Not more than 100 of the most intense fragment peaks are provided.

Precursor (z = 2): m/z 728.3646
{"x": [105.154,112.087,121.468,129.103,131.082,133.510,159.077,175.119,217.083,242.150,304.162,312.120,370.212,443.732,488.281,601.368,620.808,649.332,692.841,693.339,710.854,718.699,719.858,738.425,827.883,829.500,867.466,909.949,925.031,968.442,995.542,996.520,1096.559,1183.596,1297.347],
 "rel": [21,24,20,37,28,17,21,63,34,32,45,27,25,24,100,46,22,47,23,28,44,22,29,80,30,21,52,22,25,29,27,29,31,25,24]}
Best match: ASGGSTQEHIAIER, firm, 99%
Modified residues: none | Elemental formula: C59H98N20O23 | Observed mass: 1454.715 Da
Peak annotations: 488.281 (y4), 738.425 (y6), 175.119 (y1), 867.466 (y7), 649.332 (y12^2), 601.368 (y5), 304.162 (y2), 1096.559 (y9), 968.442 (b10), 719.858 (prec-NH3^2), 131.082 (a2), 693.339 (y13^2+i), 995.542 (y8), 1183.596 (y10), 112.087 (immonium R-NH3), 692.841 (y13^2), 620.808 (y11^2), 159.077 (b2)

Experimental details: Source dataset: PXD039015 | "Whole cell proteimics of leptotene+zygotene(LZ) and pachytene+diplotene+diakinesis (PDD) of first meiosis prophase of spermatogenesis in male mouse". Derived from Mus musculus. Digestion protease: trypsin. Fragmentation was carried out by HCD, with Q Exactive Plus as the instrument.